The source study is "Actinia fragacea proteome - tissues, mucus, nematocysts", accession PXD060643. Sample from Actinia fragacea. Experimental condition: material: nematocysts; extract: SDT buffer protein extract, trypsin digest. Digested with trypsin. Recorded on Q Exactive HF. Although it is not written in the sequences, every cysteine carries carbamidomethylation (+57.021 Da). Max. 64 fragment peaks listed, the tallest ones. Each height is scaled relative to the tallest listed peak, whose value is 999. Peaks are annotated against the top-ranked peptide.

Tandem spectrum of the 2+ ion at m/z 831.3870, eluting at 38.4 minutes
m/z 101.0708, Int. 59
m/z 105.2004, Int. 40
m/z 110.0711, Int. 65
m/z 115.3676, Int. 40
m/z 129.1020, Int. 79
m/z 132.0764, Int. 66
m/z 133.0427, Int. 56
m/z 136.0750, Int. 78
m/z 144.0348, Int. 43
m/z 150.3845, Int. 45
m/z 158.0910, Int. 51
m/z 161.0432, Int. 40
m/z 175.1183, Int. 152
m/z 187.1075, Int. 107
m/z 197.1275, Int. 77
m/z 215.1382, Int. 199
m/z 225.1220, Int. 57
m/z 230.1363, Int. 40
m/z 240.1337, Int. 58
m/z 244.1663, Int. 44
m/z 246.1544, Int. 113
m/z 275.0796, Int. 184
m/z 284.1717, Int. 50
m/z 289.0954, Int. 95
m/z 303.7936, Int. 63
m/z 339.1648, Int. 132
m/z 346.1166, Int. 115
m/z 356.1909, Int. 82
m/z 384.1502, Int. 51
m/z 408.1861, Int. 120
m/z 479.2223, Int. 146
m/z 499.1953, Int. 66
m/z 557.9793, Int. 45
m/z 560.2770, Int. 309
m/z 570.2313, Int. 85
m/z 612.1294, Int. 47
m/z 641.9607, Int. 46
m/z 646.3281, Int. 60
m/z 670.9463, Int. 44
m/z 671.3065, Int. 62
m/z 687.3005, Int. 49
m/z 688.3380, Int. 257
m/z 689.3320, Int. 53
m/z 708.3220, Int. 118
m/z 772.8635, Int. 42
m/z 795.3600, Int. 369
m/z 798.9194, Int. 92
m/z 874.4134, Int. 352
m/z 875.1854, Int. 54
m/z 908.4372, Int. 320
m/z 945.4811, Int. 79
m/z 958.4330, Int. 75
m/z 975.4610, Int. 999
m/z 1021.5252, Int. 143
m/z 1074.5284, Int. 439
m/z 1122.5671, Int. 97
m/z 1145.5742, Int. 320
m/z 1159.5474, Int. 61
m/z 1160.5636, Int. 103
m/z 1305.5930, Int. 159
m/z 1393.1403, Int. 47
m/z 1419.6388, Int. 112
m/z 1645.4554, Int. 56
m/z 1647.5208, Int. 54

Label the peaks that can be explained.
[(175.1183, "y1 +R"), (246.1544, "y2 +A"), (560.2770, "y5 +GQE"), (688.3380, "y6 +Q"), (874.4134, "y7 +W"), (975.4610, "y8 +T"), (1074.5284, "y9 +V"), (1145.5742, "y10 +A"), (1305.5930, "y11 +C"), (1419.6388, "y12 +N"), (158.0910, "y1-NH3"), (671.3065, "y6-NH3"), (958.4330, "y8-NH3"), (225.1220, "b2-H2O"), (339.1648, "b3-H2O"), (499.1953, "b4-H2O"), (570.2313, "b5-H2O"), (215.1382, "a2"), (275.0796, "int NC"), (346.1166, "int NCA"), (101.0708, "imm. Q"), (133.0427, "imm. C(cam)")]

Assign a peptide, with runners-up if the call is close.
* EINCAVTWQGQEAR, 99%